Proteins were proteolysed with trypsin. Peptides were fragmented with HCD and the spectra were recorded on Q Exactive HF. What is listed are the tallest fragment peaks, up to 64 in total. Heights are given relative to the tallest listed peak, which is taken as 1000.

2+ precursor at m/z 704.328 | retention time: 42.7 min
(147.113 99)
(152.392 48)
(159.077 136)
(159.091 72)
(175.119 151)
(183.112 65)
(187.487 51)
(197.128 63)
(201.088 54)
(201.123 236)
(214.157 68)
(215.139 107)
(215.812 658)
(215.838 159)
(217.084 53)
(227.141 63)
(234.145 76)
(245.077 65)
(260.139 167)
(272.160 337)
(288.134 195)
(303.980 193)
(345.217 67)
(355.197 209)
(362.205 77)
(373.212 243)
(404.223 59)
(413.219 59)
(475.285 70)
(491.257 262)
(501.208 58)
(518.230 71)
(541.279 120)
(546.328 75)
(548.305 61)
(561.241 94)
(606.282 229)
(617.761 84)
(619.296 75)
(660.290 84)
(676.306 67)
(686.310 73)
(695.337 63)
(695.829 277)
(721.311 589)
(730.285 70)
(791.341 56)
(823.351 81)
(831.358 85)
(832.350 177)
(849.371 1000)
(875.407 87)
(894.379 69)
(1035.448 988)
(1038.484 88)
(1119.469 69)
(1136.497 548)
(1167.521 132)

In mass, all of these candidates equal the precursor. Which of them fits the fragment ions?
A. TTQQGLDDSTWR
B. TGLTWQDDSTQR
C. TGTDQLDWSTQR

B, i.e. TGLTWQDDSTQR.

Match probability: 99%
Matched peaks: b2 159.077, imm(W) 159.091, y1 175.119, internal-LT-H2O 197.128, internal-LT 215.139, internal-TW-CO 260.139, b3 272.160, internal-TW 288.134, b4-H2O 355.197, b4 373.212, y3 404.223, y4 491.257, y8++ 518.230, b5-H2O 541.279, y5 606.282, y6 721.311, y7-H2O 831.358, y7-NH3 832.350, y7 849.371, y8 1035.448, y9-NH3 1119.469, y9 1136.497